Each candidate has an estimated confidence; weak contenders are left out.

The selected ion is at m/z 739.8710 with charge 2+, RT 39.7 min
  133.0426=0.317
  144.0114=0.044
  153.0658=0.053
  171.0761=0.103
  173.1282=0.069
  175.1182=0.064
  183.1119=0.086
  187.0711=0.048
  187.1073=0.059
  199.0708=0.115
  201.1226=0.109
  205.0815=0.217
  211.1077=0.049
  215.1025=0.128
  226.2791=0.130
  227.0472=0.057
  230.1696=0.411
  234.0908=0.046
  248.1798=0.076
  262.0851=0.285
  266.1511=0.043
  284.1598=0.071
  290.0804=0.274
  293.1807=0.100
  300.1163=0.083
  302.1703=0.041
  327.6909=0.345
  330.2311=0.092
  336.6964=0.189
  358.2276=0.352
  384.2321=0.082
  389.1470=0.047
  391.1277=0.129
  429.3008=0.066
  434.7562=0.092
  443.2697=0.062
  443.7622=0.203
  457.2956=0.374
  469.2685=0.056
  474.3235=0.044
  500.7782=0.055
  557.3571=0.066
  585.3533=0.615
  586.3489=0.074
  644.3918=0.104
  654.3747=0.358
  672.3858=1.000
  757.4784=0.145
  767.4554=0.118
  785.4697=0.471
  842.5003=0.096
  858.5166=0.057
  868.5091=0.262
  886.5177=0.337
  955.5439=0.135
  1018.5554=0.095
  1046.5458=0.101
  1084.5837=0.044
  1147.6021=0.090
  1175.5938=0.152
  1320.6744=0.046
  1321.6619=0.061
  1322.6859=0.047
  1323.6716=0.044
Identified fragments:
- y2+, 205.0815
- b1+, 358.2276
- b2+, 457.2956
- b3+, 585.3533
- b4+, 672.3858
- b5+, 785.4697
- b6+, 886.5177
- b7+, 1046.5458
- b8+, 1175.5938
- y2-H2O+, 187.0711
- b4-H2O+, 654.3747
- b5-H2O+, 767.4554
- b6-H2O+, 868.5091
- a1+, 330.2311
- a2+, 429.3008
- a3+, 557.3571
- a4+, 644.3918
- a5+, 757.4784
- a6+, 858.5166
- a7+, 1018.5554
- a8+, 1147.6021
- internal SL-CO, 173.1282
- internal SL-H2O, 183.1119
- internal VD-CO, 187.1073
- internal SL, 201.1226
- internal VD, 215.1025
- internal TC[+57.0215]-CO, 234.0908
- internal TC[+57.0215], 262.0851
- internal SLT-H2O, 284.1598
- internal C[+57.0215]E, 290.0804
- internal SLT, 302.1703
- internal C[+57.0215]EV, 389.1470
- internal TC[+57.0215]E, 391.1277
- immonium C(cam), 133.0426
- whole tag, 230.1696
Candidate sequences:
#1 [+229.1629]-QVQSLTC[+57.0215]EVDA [almost certain]
Modifications: a TMT 6/10/11-plex tag on the N-terminus and carbamidomethylation on C7
Formula: C58[13C]4H104N15[15N]O23S
Theoretical neutral mass: 1477.7285 Da
Mass error: -0.7 ppm
Explained intensity: 74%
Bond coverage: 9 of 10
Cleavage: one end was not made by the enzyme
Order not shown by the fragments: D10-A11

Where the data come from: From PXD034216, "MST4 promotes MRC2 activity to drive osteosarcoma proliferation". Taxonomy: Homo sapiens. The sample: strain: SaOS-2; material: osteosarcoma cells; tmt mix: MST4 overexpression and empty vector control, three replicates each. For digestion, trypsin was used. Fragment spectra were generated by HCD and measured on Orbitrap Fusion.